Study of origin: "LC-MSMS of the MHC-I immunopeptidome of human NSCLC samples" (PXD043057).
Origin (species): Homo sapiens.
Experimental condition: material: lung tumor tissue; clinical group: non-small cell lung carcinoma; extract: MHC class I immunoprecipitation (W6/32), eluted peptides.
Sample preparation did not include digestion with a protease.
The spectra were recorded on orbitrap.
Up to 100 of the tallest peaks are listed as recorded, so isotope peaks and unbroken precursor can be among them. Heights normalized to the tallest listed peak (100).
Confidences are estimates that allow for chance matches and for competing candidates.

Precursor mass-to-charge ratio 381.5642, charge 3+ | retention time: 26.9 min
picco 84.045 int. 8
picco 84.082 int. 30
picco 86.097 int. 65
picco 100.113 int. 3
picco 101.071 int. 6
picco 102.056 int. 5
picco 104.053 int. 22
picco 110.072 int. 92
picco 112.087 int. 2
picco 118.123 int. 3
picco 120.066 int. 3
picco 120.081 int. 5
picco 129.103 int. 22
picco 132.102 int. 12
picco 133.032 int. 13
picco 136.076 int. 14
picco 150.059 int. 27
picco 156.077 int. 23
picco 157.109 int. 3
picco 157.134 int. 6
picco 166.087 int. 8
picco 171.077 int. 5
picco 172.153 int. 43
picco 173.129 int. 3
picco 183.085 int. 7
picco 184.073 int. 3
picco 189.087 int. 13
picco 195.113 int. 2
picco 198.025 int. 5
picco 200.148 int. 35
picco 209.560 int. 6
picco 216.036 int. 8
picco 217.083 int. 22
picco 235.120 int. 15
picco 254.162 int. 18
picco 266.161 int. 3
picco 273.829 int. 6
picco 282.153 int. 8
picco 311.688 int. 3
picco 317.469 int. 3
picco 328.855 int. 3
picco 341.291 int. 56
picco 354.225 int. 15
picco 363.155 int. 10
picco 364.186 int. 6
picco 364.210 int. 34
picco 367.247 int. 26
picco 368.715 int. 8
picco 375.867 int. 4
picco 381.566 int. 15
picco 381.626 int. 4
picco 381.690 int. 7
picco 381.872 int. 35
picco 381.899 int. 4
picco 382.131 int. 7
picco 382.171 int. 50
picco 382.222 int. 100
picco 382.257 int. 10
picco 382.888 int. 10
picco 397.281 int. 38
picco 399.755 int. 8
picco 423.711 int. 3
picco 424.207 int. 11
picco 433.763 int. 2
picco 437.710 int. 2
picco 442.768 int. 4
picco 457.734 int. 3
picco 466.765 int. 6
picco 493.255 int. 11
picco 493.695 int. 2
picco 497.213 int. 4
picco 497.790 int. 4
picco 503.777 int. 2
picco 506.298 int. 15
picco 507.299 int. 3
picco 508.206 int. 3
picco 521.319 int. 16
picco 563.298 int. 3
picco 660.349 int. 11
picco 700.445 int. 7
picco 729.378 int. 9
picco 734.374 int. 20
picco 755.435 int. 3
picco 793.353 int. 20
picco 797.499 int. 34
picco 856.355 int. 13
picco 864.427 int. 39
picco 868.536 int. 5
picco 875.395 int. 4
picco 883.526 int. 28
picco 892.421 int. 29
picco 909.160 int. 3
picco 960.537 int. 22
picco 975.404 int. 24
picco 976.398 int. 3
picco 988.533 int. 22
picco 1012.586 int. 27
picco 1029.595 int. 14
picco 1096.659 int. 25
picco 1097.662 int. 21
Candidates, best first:
1. RPLPGPHKQL | 99%
Mods: none
Chemical formula: C52H87N17O12
Calculated mass: 1141.6720 Da
Bond coverage: 6 of 9
From protein: Cytochrome P450 2S1 (CYP2S1, Q96SQ9)
Position in protein: 228-237
Species: Homo sapiens
Ion assignments: 132.10 y1 | 311.69 y5^2+ | 254.16 b2 | 367.25 b3 | 521.32 b5 | 755.44 b7 | 883.53 b8 | 506.30 b9^2+ | 381.57 prec^3+ | 84.05 imm Q-NH3 | 84.08 imm K-NH3 | 86.10 imm L/I | 101.07 imm Q | 110.07 imm H | 112.09 imm R-NH3